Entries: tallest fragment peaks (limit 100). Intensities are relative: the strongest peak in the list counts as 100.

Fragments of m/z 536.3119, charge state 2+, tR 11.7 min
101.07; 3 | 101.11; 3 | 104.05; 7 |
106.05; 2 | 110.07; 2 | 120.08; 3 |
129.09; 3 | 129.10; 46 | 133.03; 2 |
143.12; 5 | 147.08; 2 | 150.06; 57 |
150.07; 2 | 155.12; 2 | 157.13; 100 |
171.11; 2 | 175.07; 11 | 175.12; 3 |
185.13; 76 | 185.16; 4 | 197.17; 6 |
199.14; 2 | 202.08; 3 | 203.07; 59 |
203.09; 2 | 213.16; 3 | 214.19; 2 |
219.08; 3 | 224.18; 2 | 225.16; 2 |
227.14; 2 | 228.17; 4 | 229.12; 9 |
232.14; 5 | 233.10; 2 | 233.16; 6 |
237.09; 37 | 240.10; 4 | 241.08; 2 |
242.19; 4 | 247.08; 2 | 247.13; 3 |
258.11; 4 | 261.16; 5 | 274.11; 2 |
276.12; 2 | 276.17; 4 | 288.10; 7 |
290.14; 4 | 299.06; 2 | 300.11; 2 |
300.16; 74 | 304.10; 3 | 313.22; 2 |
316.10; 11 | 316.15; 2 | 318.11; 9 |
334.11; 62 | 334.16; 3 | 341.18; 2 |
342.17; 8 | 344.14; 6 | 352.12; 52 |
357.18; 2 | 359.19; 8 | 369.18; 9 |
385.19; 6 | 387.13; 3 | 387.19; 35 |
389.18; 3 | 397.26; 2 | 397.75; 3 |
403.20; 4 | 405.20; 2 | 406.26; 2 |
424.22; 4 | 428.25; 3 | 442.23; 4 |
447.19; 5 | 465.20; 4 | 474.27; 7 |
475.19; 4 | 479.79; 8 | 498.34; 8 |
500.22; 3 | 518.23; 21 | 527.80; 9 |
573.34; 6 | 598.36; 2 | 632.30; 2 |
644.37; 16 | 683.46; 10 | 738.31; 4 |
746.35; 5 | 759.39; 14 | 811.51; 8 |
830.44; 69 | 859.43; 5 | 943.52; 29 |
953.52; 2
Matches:
1) KIADAVLEGR (prob. 0.99)
Modified residues: none
Elemental formula: C46H82N14O15
Monoisotopic mass: 1070.6084 Da
Mass error: +0.8 ppm
Intensity explained: 16%
Backbone bonds with an ion: 8 of 9
Peptide ends: one end was not made by the enzyme
Order not shown by the fragments: L7-E8
Identified fragments: 101.11 is a1, 175.12 is y1, 214.19 is a2, 224.18 is b2-H2O, 225.16 is b2-NH3, 232.14 is y2, 242.19 is b2, 313.22 is b3, 428.25 is b4, 474.27 is y4, 527.80 is precursor-NH3(2+), 573.34 is y5, 598.36 is b6, 644.37 is y6, 759.39 is y7, 830.44 is y8, 943.52 is y9

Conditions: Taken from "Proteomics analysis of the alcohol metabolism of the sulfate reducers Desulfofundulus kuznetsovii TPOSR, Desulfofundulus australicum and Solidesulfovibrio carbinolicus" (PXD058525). The peptides come from proteins digested with trypsin. The spectra come from Orbitrap Exploris 480, and fragmentation was by HCD.